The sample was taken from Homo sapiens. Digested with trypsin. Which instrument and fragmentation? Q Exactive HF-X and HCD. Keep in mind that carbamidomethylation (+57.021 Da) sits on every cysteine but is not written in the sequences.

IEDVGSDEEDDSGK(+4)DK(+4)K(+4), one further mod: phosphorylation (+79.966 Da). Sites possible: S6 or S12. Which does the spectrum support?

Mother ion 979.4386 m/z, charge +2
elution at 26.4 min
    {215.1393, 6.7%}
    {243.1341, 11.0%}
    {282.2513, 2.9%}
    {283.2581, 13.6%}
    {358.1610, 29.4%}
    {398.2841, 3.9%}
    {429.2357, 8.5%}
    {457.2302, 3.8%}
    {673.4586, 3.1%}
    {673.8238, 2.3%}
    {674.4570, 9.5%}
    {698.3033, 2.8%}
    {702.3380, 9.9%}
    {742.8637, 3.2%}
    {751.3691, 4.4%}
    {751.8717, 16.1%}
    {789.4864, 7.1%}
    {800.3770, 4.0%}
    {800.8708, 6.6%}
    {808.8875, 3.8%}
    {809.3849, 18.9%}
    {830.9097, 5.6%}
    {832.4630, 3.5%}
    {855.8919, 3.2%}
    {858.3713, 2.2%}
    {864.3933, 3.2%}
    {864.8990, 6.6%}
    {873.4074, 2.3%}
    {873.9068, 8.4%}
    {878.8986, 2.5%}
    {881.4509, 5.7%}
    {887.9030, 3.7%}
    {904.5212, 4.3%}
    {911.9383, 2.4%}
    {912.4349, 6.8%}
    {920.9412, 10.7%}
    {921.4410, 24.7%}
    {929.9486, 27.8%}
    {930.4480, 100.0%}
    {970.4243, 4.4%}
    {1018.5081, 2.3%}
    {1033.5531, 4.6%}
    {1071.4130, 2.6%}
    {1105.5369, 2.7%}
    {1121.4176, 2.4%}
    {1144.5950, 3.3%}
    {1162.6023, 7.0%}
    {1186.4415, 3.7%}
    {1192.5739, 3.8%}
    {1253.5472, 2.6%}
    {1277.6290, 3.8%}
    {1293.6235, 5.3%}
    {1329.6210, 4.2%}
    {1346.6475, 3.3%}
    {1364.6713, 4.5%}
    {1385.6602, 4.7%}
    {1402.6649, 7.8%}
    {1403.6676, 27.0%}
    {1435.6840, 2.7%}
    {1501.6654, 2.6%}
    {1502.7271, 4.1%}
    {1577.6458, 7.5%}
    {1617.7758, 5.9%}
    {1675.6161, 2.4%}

Evidence: y6 at 674.4570, y7 at 789.4864 and y10 at 1162.6023. Fits S6. Does not fit S12. S6 is the modified position, so the peptide reads IEDVGS(ph)DEEDDSGK(+4)DK(+4)K(+4).

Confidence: 0.99
Peak annotations: 930.4480 is precursor-H3PO4 2+; 358.1610 is b3; 1403.6676 is y13-H3PO4; 809.3849 is y15-H3PO4 2+; 751.8717 is y14-H3PO4 2+; 283.2581 is y2; 243.1341 is b2; 702.3380 is y13-H3PO4 2+; 674.4570 is y6; 429.2357 is a4; 873.9068 is y16-H3PO4 2+; 1577.6458 is b15-H3PO4; 789.4864 is y7; 1162.6023 is y10; 215.1393 is a2; 800.8708 is y14 2+; 1617.7758 is y15-H3PO4; 1033.5531 is y9; 970.4243 is precursor-H2O 2+; 904.5212 is y8; 1502.7271 is y14-H3PO4; 398.2841 is y3; 457.2302 is b4; 1277.6290 is y11; 1186.4415 is b11-H3PO4; 1144.5950 is y10-H2O; 1346.6475 is y12-H3PO4; 698.3033 is b7-H3PO4; 1071.4130 is b10-H3PO4; 1501.6654 is y13; 1675.6161 is b15; 673.8238 is y12-H3PO4 2+; 858.3713 is y15 2+